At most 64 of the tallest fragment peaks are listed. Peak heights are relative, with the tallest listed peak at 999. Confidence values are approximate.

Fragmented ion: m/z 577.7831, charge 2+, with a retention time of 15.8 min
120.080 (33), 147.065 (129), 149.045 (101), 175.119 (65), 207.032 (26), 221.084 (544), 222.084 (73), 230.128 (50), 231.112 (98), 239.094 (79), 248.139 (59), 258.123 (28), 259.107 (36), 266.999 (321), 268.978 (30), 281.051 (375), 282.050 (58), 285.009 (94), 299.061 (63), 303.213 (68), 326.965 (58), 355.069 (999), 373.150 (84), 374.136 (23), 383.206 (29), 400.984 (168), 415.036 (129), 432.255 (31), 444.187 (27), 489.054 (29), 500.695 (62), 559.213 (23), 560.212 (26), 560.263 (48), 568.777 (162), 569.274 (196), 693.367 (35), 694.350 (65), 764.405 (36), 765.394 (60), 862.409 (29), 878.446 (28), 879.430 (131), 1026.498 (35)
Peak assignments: 175.119 y(1) +R, 303.213 y(2) +K, 432.255 y(3) +E, 694.350 y(5) +N[+0.9840]F, 765.394 y(6) +A, 879.430 y(7) +N, 1026.498 y(8) +F, 862.409 y(7)-NH3, 258.123 b(2)-H2O, 259.107 b(2)-NH3, 373.150 b(3)-NH3, 444.187 b(4)-NH3, 559.213 b(5)-NH3, 248.139 a(2), 568.777 precursor-H2O²⁺, 569.274 precursor-NH3²⁺, 120.080 F immonium
Ranking:
#1 QFNAN[+0.9840]FEKR (low)
#2 QFN[+0.9840]ANFEKR (low)
Positional isomers that this scan does not fully resolve.
Source protein: Periplasmic chaperone Spy (spy, Q8XDZ4)
Location: 137-145
Protein's organism: Escherichia coli
Precursor neutral mass: 1153.552 Da

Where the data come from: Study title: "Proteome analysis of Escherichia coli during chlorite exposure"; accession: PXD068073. Taxonomy: Escherichia coli. Cleavage enzyme: trypsin. Run on Orbitrap Astral.